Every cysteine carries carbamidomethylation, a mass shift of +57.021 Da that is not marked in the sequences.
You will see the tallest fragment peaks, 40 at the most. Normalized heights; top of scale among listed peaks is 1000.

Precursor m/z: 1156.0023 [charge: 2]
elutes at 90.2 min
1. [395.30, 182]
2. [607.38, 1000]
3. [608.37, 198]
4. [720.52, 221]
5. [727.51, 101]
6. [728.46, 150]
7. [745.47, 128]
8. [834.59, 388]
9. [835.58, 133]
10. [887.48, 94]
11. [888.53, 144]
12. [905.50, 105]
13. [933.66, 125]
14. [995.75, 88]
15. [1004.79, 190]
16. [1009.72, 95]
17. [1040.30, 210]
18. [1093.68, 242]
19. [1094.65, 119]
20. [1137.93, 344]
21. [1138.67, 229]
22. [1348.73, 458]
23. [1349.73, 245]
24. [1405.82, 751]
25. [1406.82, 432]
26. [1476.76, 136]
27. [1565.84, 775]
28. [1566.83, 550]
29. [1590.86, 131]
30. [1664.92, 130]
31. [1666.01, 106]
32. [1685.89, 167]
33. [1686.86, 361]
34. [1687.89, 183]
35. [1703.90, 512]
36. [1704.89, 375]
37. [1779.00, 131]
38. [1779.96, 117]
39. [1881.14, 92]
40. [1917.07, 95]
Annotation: 395.30 (y3), 607.38 (y5), 720.52 (y6), 834.59 (y7), 933.66 (y8), 1093.68 (y9), 1348.73 (y12), 1405.82 (y13), 1565.84 (y14), 1664.92 (y15), 1779.00 (y16), 1004.79 (y19^2), 1040.30 (y20^2), 745.47 (b8), 905.50 (b9), 1476.76 (b15), 1590.86 (b16), 1703.90 (b17), 995.75 (y19-H2O^2), 727.51 (b8-H2O), 728.46 (b8-NH3), 887.48 (b9-H2O), 888.53 (b9-NH3), 1685.89 (b17-H2O), 1686.86 (b17-NH3), 608.37 (y5 13C), 835.58 (y7 13C), 1094.65 (y9 13C), 1349.73 (y12 13C), 1406.82 (y13 13C), 1566.83 (y14 13C), 1666.01 (y15 13C), 1687.89 (b17-NH3 13C), 1704.89 (b17 13C), 1779.96 (y16 13C)
Suggested sequence: CAAGATNVCGPGTCVNLPDGYR isolated at M+1, 90%
Modifications: only the fixed ones
Explained intensity: 92%
Bond coverage: 13 of 21
Source protein: Latent-transforming growth factor beta-binding protein 2 (LTBP2, Q14767)
Taxon: Homo sapiens
Residues the ladder does not order: C1-A2, G4-T6, P11-T13, P18-D19, G20-R22

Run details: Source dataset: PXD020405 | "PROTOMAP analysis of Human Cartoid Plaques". The biological source of the sample is Homo sapiens. Recorded for this sample: material: carotid atherosclerotic plaque tissue; clinical group: carotid atherosclerosis; method: SDS-PAGE in-gel tryptic digest, label-free LC-MS/MS; fraction: gel band 1. Digestion: trypsin. Precursors were fragmented using CID. Fragment m/z values are accurate only to about 0.5.